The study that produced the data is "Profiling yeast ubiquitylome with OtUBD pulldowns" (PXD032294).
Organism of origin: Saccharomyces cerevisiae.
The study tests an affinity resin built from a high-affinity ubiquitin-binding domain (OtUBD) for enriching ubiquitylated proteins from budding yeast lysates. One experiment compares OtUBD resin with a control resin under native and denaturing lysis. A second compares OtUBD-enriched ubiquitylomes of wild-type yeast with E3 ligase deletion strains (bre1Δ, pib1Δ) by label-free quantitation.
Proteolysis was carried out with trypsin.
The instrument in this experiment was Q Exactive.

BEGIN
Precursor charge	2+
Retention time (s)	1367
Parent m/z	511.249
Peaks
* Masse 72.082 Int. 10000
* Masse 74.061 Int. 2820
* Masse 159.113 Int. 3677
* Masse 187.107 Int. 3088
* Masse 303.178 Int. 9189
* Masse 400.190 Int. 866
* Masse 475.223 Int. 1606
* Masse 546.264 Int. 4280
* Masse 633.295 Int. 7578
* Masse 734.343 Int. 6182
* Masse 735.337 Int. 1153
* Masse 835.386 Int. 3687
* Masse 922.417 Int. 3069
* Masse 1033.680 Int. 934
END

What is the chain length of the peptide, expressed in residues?
The peptide has 10 residues.

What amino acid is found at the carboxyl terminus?
Arginine [R].

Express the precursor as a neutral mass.
The neutral mass is 1020.483 Da, from (m/z − 1.00728) × 2.

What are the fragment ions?
72.082 = imm(V); 303.178 = y2+; 633.295 = y6+; 734.343 = y7+; 546.264 = y5+; 835.386 = y8+; 159.113 = a2+; 187.107 = b2+; 922.417 = y9+; 74.061 = imm(T); 475.223 = y4+; 400.190 = y3-H2O+

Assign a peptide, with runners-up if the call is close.
VSTTSAGDQR - very strong, 99%

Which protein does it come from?
Bud site selection protein 3 (BUD3, P25558), residues 1049 to 1058.

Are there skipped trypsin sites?
Missed sites: 0.

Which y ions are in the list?
y2, y4, y5, y6, y7, y8 and y9.